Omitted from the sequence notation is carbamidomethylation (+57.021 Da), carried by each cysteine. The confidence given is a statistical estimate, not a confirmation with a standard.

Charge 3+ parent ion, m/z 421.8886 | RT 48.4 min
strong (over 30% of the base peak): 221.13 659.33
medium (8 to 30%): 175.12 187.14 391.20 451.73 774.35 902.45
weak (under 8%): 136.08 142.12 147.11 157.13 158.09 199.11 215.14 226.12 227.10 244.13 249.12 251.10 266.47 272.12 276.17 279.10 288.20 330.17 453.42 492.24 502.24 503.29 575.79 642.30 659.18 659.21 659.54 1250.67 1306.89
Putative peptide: ITFKDPCNIR
Confidence in the match: 99%
Precursor mass error: -0.1 ppm; Explained intensity: 76%; Bond coverage: 7 of 9; Protein's organism: Cupriavidus metallidurans; Cleavage: one end was not made by the enzyme
What each peak is:
ion	m/z
y1	175.12
y2	288.20
y5	659.33
y5^2	330.17
y6	774.35
y7	902.45
y7^2	451.73
y9^2	575.79
b2	215.14
y1-17	158.09
y5-17	642.30
a2	187.14
internal TF-28	221.13
internal KD	244.13
internal TF	249.12
internal FK	276.17
internal FKD	391.20

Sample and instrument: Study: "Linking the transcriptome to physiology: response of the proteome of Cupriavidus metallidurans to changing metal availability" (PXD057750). The sample material stems from Cupriavidus metallidurans CH34. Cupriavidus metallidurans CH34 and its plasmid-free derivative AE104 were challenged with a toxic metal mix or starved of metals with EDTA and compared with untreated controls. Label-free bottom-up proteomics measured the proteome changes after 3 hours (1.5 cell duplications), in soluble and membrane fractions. Sample details: medium: Tris-buffered mineral salt medium with sodium gluconate. Enzyme: trypsin. Run on Orbitrap Exploris 480, fragmented with HCD.